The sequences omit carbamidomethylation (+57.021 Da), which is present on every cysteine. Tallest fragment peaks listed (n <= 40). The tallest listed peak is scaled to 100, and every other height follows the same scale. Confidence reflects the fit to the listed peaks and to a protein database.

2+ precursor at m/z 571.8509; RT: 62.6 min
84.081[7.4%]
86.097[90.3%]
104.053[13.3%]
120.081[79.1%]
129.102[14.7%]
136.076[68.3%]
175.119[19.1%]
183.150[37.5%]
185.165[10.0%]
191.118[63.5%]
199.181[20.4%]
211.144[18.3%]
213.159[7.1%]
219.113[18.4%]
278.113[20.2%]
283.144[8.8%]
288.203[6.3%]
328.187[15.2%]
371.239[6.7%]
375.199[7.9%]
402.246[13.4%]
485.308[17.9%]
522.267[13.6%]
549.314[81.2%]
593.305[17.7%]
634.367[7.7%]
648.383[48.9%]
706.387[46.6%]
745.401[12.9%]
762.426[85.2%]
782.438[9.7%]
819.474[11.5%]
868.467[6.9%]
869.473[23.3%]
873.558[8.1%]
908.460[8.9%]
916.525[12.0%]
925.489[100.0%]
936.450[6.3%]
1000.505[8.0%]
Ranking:
- LLPILAFNNK | 99%
Modified residues: none
Calculated mass: 1141.6859 Da
Error: +1.2 ppm
Bonds covered: 6 of 9
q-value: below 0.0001
Measured neutral mass: 1141.687 Da
Assignments:
84.081[7.4%] [K-NH3 immonium]
86.097[90.3%] [L/I immonium]
104.053[13.3%] [unassigned]
120.081[79.1%] [F immonium]
129.102[14.7%] [y1-H2O]
136.076[68.3%] [unassigned]
175.119[19.1%] [unassigned]
183.150[37.5%] [unassigned]
185.165[10.0%] [unassigned]
191.118[63.5%] [unassigned]
199.181[20.4%] [a2]
211.144[18.3%] [unassigned]
213.159[7.1%] [unassigned]
219.113[18.4%] [unassigned]
278.113[20.2%] [unassigned]
283.144[8.8%] [unassigned]
288.203[6.3%] [unassigned]
328.187[15.2%] [unassigned]
371.239[6.7%] [unassigned]
375.199[7.9%] [y3]
402.246[13.4%] [unassigned]
485.308[17.9%] [unassigned]
522.267[13.6%] [y4]
549.314[81.2%] [unassigned]
593.305[17.7%] [y5]
634.367[7.7%] [unassigned]
648.383[48.9%] [unassigned]
706.387[46.6%] [y6]
745.401[12.9%] [unassigned]
762.426[85.2%] [unassigned]
782.438[9.7%] [unassigned]
819.474[11.5%] [y7]
868.467[6.9%] [unassigned]
869.473[23.3%] [unassigned]
873.558[8.1%] [unassigned]
908.460[8.9%] [unassigned]
916.525[12.0%] [y8]
925.489[100.0%] [unassigned]
936.450[6.3%] [unassigned]
1000.505[8.0%] [unassigned]
Probably mixed in: AFYNVFNLR/2 at m/z 572.30, with 175.119 -> y1, 219.113 -> b2, 288.203 -> y2, 402.246 -> y3, 549.314 -> y4, 648.383 -> y5, 762.426 -> y6, 925.489 -> y7

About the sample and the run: Recorded for this sample: organism: Treponema phagedenis; material: cell pellet. Proteolysis: trypsin. Spectrometer: Q Exactive.